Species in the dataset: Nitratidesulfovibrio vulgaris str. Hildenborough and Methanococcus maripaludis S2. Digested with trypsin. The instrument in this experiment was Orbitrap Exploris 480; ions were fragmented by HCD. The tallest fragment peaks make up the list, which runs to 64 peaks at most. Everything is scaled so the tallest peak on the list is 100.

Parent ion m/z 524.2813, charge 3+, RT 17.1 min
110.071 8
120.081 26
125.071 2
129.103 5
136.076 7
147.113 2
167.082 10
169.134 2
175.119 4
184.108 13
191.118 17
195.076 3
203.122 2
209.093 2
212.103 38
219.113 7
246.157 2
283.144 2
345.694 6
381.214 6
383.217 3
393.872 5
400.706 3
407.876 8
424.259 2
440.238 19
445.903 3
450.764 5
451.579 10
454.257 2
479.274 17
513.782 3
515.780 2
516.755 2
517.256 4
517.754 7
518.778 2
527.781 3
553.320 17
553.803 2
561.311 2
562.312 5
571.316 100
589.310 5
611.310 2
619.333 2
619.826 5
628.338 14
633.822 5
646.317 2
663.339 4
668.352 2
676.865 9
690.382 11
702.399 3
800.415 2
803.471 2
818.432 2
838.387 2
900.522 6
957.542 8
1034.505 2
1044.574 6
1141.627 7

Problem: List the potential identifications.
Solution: FAPNPSGPLHIGHAR, probability 0.99

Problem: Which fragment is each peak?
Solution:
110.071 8 imm. H
120.081 26 imm. F
125.071 2 ?
129.103 5 ?
136.076 7 ?
147.113 2 ?
167.082 10 ?
169.134 2 ?
175.119 4 y_1
184.108 13 internal-PN-CO
191.118 17 a_2
195.076 3 ?
203.122 2 ?
209.093 2 ?
212.103 38 internal-PN
219.113 7 b_2
246.157 2 y_2
283.144 2 internal-APN
345.694 6 y_6^2
381.214 6 ?
383.217 3 y_3
393.872 5 ?
400.706 3 ?
407.876 8 ?
424.259 2 ?
440.238 19 y_4
445.903 3 ?
450.764 5 y_8^2
451.579 10 y_13^3
454.257 2 ?
479.274 17 y_9^2
513.782 3 y_10-H2O^2
515.780 2 ?
516.755 2 ?
517.256 4 ?
517.754 7 ?
518.778 2 ?
527.781 3 ?
553.320 17 y_5
553.803 2 ?
561.311 2 ?
562.312 5 y_11-H2O^2
571.316 100 y_11^2
589.310 5 internal-PSGPLH
611.310 2 ?
619.333 2 y_12-H2O^2
619.826 5 y_12-NH3^2
628.338 14 y_12^2
633.822 5 ?
646.317 2 ?
663.339 4 b_13^2
668.352 2 y_13-NH3^2
676.865 9 y_13^2
690.382 11 y_6
702.399 3 ?
800.415 2 ?
803.471 2 y_7
818.432 2 ?
838.387 2 ?
900.522 6 y_8
957.542 8 y_9
1034.505 2 ?
1044.574 6 y_10
1141.627 7 y_11